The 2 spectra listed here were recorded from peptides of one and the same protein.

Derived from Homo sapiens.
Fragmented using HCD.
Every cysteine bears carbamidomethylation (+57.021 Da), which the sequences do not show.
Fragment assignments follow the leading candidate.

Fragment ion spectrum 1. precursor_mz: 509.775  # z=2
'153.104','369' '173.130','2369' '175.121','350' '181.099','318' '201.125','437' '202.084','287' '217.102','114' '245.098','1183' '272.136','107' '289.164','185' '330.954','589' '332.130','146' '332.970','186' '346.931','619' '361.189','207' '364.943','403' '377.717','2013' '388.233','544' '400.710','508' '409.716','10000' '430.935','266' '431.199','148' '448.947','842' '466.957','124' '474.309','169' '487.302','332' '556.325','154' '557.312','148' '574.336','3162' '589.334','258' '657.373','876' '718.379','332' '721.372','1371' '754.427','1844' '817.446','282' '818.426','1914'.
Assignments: 175.121 is y1, 289.164 is y2, 388.233 is y3, 487.302 is y4, 574.336 is y5, 721.372 is y6, 361.189 is y6++, 818.426 is y7, 409.716 is y7++, 201.125 is b2, 272.136 is y2-NH3, 556.325 is y5-H2O, 557.312 is y5-NH3, 657.373 is y6-CH4SO, 754.427 is y7-CH4SO, 377.717 is y7-CH4SO++, 400.710 is y7-H2O++, 173.130 is a2, 217.102 is PM[Oxidation]-CO internal, 245.098 is PM[Oxidation] internal, 332.130 is PM[Oxidation]S internal, 431.199 is PM[Oxidation]SV internal
Proposed peptide: SLPM[Oxidation]SVVNR, probability 0.99

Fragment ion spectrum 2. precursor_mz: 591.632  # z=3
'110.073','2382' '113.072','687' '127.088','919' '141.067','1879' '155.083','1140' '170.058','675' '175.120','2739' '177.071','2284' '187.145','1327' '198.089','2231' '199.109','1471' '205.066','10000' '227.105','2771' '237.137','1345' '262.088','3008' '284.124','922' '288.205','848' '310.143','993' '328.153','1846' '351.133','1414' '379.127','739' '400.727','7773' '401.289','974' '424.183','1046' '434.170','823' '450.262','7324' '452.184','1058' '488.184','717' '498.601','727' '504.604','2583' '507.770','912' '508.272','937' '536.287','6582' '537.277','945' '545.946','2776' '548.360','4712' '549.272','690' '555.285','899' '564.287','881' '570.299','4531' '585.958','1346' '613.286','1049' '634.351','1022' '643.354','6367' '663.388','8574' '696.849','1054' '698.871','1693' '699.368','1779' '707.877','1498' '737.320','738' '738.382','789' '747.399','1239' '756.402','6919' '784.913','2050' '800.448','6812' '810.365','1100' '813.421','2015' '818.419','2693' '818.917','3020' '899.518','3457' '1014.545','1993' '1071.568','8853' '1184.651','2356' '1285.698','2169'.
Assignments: 175.120 is y1, 288.205 is y2, 401.289 is y3, 548.360 is y4, 663.388 is y5, 800.448 is y6, 400.727 is y6++, 899.518 is y7, 450.262 is y7++, 1014.545 is y8, 1071.568 is y9, 536.287 is y9++, 1184.651 is y10, 1285.698 is y11, 643.354 is y11++, 707.877 is y12++, 756.402 is y13++, 504.604 is y13+++, 784.913 is y14++, 813.421 is y15++, 205.066 is b2, 262.088 is b3, 488.184 is b5, 634.351 is y11-H2O++, 698.871 is y12-H2O++, 699.368 is y12-NH3++, 747.399 is y13-H2O++, 141.067 is b2-CH4SO, 198.089 is b3-CH4SO, 424.183 is b5-CH4SO, 810.365 is b9-CH4SO, 177.071 is a2, 570.299 is precursor-CH4SO+++, 585.958 is precursor-NH3+++, 127.088 is GP-CO internal, 155.083 is GP internal, 199.109 is PE-CO internal, 227.105 is PE internal, 237.137 is VH internal, 284.124 is GPE internal, 310.143 is PET-H2O internal, 328.153 is PET internal, 613.286 is PETLGD internal, 110.073 is Imm-H
Proposed peptide: M[Oxidation]GGPETLGDVHDFLLR, probability 0.99

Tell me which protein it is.
Ferrochelatase, mitochondrial (FECH, P22830).

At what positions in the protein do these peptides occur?
MGGPETLGDVHDFLLR (76-91), SLPMSVVNR (264-272).

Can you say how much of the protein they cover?
The peptides include 25 of the 423 residues of the protein (6%).